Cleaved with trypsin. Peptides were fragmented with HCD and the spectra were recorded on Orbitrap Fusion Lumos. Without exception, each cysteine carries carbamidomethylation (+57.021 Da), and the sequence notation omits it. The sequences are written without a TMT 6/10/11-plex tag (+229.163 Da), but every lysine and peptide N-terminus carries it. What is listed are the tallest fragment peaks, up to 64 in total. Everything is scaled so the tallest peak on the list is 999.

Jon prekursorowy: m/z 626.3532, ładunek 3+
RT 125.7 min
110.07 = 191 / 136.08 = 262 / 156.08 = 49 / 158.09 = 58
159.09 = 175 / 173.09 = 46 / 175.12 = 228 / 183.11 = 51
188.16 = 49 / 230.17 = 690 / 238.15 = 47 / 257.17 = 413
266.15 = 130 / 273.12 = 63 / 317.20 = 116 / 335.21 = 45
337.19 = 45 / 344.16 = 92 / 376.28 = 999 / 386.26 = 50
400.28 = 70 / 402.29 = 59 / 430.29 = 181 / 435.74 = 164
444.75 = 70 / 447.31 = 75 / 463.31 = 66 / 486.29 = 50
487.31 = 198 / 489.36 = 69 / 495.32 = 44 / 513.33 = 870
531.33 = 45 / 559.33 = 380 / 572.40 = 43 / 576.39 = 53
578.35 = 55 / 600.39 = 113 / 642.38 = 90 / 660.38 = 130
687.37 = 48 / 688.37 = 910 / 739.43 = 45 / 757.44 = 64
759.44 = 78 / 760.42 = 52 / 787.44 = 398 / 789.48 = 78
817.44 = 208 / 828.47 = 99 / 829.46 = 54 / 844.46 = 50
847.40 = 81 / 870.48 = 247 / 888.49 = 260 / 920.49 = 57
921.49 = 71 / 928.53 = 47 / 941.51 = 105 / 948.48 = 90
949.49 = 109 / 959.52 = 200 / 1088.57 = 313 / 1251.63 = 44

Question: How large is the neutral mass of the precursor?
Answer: M = (m/z − 1.00728) × 3 = 1876.038 Da.

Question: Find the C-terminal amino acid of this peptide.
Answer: K, lysine.

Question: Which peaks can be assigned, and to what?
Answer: imm. H (110.07), imm. Y (136.08), int(TA) (173.09), cleaved tag (230.17), y2++ (257.17), b1+ (317.20), y1+ (376.28), a2+ (402.29), b2+ (430.29), y2-H2O+ (495.32), y2+ (513.33), a3+ (531.33), b3+ (559.33), a4+ (660.38), b4+ (688.37), a5+ (759.44), b5+ (787.44), y4+ (789.48), b6-H2O+ (870.48), b6+ (888.49), b7-H2O+ (941.51), b7+ (959.52), b8+ (1088.57), b9+ (1251.63)

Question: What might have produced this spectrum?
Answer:
- SLEEVTAEYIHK	high, 99%
Another precursor seems to contribute: SLGLCGMVWEHK (3+, m/z 625.67): b3+ (487.31), b4+ (600.39), y3+ (642.38), b5+ (760.42), b6+ (817.44), b7+ (948.48)